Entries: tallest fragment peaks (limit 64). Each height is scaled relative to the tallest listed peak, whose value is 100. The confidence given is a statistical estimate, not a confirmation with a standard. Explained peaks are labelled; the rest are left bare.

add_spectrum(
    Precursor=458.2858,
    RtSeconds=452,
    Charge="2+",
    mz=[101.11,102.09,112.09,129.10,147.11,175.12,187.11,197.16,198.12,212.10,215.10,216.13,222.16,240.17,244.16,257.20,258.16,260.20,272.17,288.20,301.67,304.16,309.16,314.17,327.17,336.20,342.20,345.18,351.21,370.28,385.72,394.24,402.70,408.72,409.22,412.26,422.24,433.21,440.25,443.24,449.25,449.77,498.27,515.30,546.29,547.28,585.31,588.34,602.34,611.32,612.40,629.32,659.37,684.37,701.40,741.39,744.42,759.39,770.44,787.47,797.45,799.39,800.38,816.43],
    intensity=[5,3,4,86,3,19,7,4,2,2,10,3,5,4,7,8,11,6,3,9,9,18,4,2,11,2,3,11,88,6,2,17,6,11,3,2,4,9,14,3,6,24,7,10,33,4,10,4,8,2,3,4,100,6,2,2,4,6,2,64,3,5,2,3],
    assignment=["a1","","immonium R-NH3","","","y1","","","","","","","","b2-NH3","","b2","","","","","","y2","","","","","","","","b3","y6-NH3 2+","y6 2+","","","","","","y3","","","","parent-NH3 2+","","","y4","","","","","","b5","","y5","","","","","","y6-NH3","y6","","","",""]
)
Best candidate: KKLLEER
How sure: high
Other candidates: none
Modified residues: none | Calculated monoisotopic mass: 914.5549 Da | Error: +2.3 ppm | Bond coverage: 6 of 6 | Source protein: A-type ATP synthase subunit E (atpE, Q6LYF0) | Residues: 72-78 | Taxon: Methanococcus maripaludis | Observed mass: 914.557 Da

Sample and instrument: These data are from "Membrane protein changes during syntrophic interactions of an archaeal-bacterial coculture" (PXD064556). The study covers Nitratidesulfovibrio vulgaris str. Hildenborough and Methanococcus maripaludis S2. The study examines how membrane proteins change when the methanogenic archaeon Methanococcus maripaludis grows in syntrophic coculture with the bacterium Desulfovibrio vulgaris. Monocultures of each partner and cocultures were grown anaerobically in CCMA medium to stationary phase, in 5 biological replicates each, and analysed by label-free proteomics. The sample: treatment: monoculture; material: whole cells; medium: CCMA medium, anaerobic, 37 °C; time: stationary phase. Cleaved with trypsin. The peptide ions were fragmented by HCD; the mass spectrometer was Orbitrap Exploris 480.